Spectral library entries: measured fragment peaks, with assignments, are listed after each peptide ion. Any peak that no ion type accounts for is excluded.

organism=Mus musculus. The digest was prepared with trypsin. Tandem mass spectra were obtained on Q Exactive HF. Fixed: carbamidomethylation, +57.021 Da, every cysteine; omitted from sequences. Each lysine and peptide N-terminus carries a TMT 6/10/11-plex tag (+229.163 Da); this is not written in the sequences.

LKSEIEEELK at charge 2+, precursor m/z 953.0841
230.171:100 whole tag
376.276:34 y1
916.589:18 b4
489.361:17 y2
700.514:13 b2
1416.804:10 b8
1158.714:10 b6
343.255:9 b1
618.403:9 y3
1287.758:9 b7
747.449:8 y4
1029.673:8 b5
888.596:8 a4
315.260:7 a1
672.519:7 a2
1205.649:6 y8
876.487:5 y5
781.959:5 y9(2+)
787.544:5 b3
989.572:4 y6
579.862:4 b6(2+)
708.905:3 b8(2+)
1529.883:3 b9
1001.683:3 a5
1388.810:3 a8
644.383:3 b7(2+)
1187.638:3 y8-H2O
759.551:3 a3
944.073:3 precursor-H2O(2+)
1562.902:2 y9
1130.722:2 a6
1501.888:2 a9
769.537:2 b3-H2O
898.580:2 b4-H2O
Conf.: 99%

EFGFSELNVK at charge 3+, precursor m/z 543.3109
376.276:100 y1
230.171:64 whole tag
563.302:53 b3
120.081:47 Imm-F
710.372:32 b4
475.345:32 y2
589.388:32 y3
359.213:26 b1
682.377:26 a4
926.448:26 b6
779.395:22 b5-H2O
797.405:21 b5
102.056:18 Imm-E
506.282:18 b2
572.361:16 y3-NH3
898.452:15 a6
331.218:11 a1
199.072:9 SE-H2O internal
769.409:8 a5
478.286:8 a2
217.083:7 SE internal
186.124:6 NV-CO internal
908.439:6 b6-H2O
685.445:4 y4-NH3
228.135:4 LN internal
702.471:4 y4
535.310:3 a3
189.088:3 SE-CO internal
215.140:3 EL-CO internal
359.251:3 y1-NH3
225.124:3 EL-H2O internal
243.134:2 EL internal
214.120:2 NV internal
457.335:1 y2-H2O
Conf.: 99%

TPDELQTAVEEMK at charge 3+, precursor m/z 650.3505
672.342:100 b4
230.171:86 whole tag
376.276:71 y1
785.425:43 b5
543.299:35 b3
507.317:28 y2
331.218:26 b1
765.403:23 y4
636.359:21 y3
101.072:17 Imm-Q
644.347:12 precursor-H2O(3+)
864.472:11 y5
102.056:11 Imm-E
913.485:10 b6
757.430:9 a5
747.391:6 y4-H2O
303.224:6 a1
996.524:5 b7-H2O
618.351:4 y3-H2O
342.130:4 PDE internal
104.053:4 Imm-M
885.491:4 a6
1014.536:4 b7
935.508:3 y6
Conf.: 99%

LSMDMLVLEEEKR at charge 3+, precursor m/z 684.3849
230.171:100 whole tag
676.355:70 b4
807.396:36 b5
175.119:27 y1
920.481:23 b6
343.255:18 b1
315.260:18 a1
334.107:17 SMD internal
266.692:17 y2(2+)
104.053:14 Imm-M
430.288:13 b2
1032.591:12 y6
532.378:10 y2
395.735:10 y4(2+)
1019.549:8 b7
1131.659:8 y7
688.396:8 y9(2+)
919.507:7 y5
331.214:7 y3(2+)
247.075:6 MD internal
790.465:6 y4
561.328:6 b3
515.352:5 y2-NH3
219.080:5 SM internal
892.486:5 a6
1015.564:5 y6-NH3
773.439:5 y4-NH3
855.448:5 y12(2+)+i
661.421:4 y3
102.056:4 Imm-E
112.088:4 Imm-R-NH3
185.165:4 LV-CO internal
644.396:4 y3-NH3
191.085:4 SM-CO internal
158.093:4 y1-NH3
1244.743:4 y8
465.148:3 SMDM internal
243.134:3 LE internal
516.799:3 y6(2+)
213.160:3 LV internal
245.132:3 ML internal
854.945:3 y12(2+)
779.401:3 a5
487.308:3 EK internal
566.334:3 y7(2+)
217.137:3 ML-CO internal
658.341:3 b4-H2O
215.140:3 LE-CO internal
378.115:3 MDM internal
402.292:3 a2
1375.787:3 y9
533.333:3 a3
460.257:3 y5(2+)
360.159:2 DML internal
745.399:2 EEEK internal
Conf.: 99%

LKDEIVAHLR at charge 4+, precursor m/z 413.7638
408.274:100 b3(2+)
472.796:81 b4(2+)
496.300:31 y4
110.072:27 Imm-H
175.119:26 y1
209.104:19 AH internal
425.263:18 y3
288.204:15 y2
230.171:13 whole tag
595.369:13 y5
529.338:11 b5(2+)
213.135:11 y3(2+)
350.760:9 b2(2+)
223.156:6 HL-CO internal
308.172:6 VAH internal
251.151:6 HL internal
343.255:6 b1
322.188:5 AHL internal
102.056:5 Imm-E
479.272:5 y4-NH3
271.177:5 y2-NH3
408.239:4 y3-NH3
158.093:4 y1-NH3
181.109:4 AH-CO internal
248.654:3 y4(2+)
315.260:3 a1
578.873:2 b6(2+)
815.540:2 b3
112.087:2 Imm-R-NH3
578.343:2 y5-NH3
944.582:2 b4
602.337:2 KDE internal
715.423:2 KDEI internal
708.451:1 y6
Conf.: 99%

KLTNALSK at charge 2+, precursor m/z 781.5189
230.171:100 whole tag
587.429:31 b1
376.276:19 y1
463.308:17 y2
915.605:15 b4
986.642:15 b5
975.605:12 y7
559.435:11 a1
700.513:10 b2
862.521:9 y6
1099.728:9 b6
576.394:8 y3
647.432:7 y4
761.474:5 y5
1186.763:5 b7
672.519:5 a2
801.565:4 b3
1071.732:3 a6
773.010:3 precursor-NH3(2+)
772.510:2 precursor-H2O(2+)
458.305:2 b4(2+)
744.449:2 y5-NH3
887.605:2 a4
773.571:1 a3
493.825:1 b5(2+)
1158.763:1 a7
Conf.: 99%